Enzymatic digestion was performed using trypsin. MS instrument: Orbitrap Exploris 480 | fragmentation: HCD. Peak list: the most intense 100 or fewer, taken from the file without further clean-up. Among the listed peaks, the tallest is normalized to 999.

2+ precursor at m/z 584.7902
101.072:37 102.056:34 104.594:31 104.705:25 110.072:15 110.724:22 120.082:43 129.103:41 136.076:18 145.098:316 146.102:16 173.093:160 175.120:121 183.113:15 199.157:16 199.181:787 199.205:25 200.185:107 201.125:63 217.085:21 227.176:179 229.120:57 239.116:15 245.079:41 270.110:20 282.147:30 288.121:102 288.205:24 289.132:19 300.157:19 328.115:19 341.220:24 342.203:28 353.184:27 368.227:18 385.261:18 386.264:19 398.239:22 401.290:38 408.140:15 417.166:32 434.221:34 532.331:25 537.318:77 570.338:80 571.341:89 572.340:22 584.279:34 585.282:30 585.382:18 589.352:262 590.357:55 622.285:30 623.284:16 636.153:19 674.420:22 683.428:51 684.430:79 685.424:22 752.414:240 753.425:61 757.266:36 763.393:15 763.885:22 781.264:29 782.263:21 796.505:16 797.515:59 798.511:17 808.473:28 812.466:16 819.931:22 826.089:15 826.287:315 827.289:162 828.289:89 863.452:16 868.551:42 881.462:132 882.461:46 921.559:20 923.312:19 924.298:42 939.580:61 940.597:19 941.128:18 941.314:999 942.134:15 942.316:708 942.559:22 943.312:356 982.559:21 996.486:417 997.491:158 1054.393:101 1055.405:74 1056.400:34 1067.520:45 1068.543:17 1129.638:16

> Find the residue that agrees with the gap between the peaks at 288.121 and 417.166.
The two peaks differ by 129.045; this matches glutamate (E), residue mass 129.043.

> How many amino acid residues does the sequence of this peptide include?
Residues: 10.

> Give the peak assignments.
175.120 y1 +R, 288.205 y2 +L, 401.290 y3 +L, 532.331 y4 +M, 589.352 y5 +G, 752.414 y6 +Y, 881.462 y7 +E, 996.486 y8 +D, 1067.520 y9 +A, 173.093 b2 +TA, 288.121 b3 +D, 417.166 b4 +E, 863.452 y7-H2O, 270.110 b3-H2O, 145.098 a2, 408.140 int(DEY), 102.056 Imm-E, 136.076 Imm-Y, 146.102 a2 13C, 590.357 y5 13C, 753.425 y6 13C, 882.461 y7 13C, 997.491 y8 13C

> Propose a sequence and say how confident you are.
* TADEYGMLLR (0.99)
Likely co-fragmented peptide: LLDSGHFAVTAEIGPPK (3+), giving 227.176 b2, 341.220 y3, 342.203 b3, 398.239 y4, 982.559 y10, 1129.638 y11